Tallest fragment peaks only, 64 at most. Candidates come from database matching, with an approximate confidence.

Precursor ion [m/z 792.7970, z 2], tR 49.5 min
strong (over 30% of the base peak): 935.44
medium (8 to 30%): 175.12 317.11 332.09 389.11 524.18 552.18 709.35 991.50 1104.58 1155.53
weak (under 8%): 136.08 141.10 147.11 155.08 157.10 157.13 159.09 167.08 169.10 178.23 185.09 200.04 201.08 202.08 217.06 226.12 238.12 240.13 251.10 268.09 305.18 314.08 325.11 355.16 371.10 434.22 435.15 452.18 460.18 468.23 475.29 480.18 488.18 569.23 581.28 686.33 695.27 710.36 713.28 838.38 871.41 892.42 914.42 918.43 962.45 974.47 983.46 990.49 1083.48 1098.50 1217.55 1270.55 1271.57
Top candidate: S(ph)M(ox)DGYPEQFC(cam)VR
ID confidence: 0.99
Mods: phosphorylation on S1, oxidation on M2 and carbamidomethylation on C10; Molecular formula: C63H94N17O25PS2; Precursor error: +0.5 ppm; Bond coverage: 9 of 11; Protein: Leucine-rich repeat-containing protein 7 (Lrrc7, Q80TE7); Taxon: Mus musculus; Observed mass: 1583.579 Da
Peaks accounted for:
* 136.08 = imm Y
* 175.12 = y1
* 217.06 = b2-H3PO4
* 332.09 = b3-H3PO4
* 355.16 = int(PEQ)
* 389.11 = b4-H3PO4
* 434.22 = y3
* 468.23 = y7(2+)
* 552.18 = b5-H3PO4
* 581.28 = y4
* 709.35 = y5
* 838.38 = y6
* 935.44 = y7
* 1098.50 = y8
* 1155.53 = y9
* 1270.55 = y10

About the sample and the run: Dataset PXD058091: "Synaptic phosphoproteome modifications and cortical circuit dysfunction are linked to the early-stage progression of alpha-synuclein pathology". Sample from Mus musculus. Experimental condition: strain: C57; material: sensorimotor cortex homogenate; treatment: alpha-synuclein preformed fibrils; time: 3 months post-injection; extract: phosphopeptide enrichment (PolyMAC). Protein cleavage by trypsin. Acquired on Orbitrap Fusion Lumos with HCD.